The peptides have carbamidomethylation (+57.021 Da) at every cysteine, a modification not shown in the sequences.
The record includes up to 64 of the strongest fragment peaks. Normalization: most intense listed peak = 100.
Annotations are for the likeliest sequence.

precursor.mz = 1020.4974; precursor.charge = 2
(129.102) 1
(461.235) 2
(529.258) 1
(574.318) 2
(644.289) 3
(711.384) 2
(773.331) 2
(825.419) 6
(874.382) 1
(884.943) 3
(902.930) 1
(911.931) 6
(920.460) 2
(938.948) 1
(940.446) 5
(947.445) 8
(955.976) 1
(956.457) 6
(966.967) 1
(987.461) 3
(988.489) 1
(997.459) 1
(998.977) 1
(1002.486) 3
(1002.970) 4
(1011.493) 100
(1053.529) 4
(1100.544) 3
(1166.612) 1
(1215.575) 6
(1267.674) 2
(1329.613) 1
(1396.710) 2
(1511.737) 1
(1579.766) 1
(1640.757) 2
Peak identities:
y4	461.235
y5	574.318
y6	711.384
y7	825.419
y8	940.446
y9	1053.529
y10	1166.612
y11	1267.674
y12	1396.710
y13	1511.737
y14	1640.757
y15(2+)	884.943
y16(2+)	920.460
y17(2+)	955.976
b5	529.258
b6	644.289
b7	773.331
b8	874.382
b9	987.461
b10	1100.544
b11	1215.575
b12	1329.613
b14	1579.766
b16(2+)	911.931
b17(2+)	947.445
y1-H2O	129.102
b16-H2O(2+)	902.930
prec-H2O(2+)	1011.493
Candidates: {"EAAKEDETLLDNHLNEAK": 0.99}
Intensity explained: 90%
Backbone bonds with an ion: 16 of 17
Precursor neutral mass: 2038.980 Da
Residues the ladder does not order: N15-E16

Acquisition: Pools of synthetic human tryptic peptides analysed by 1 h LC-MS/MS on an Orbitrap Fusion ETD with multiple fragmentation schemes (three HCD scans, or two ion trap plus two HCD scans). Sample details: run type: standard. Note that fragmentation was by HCD. Origin: chemical peptide synthesis.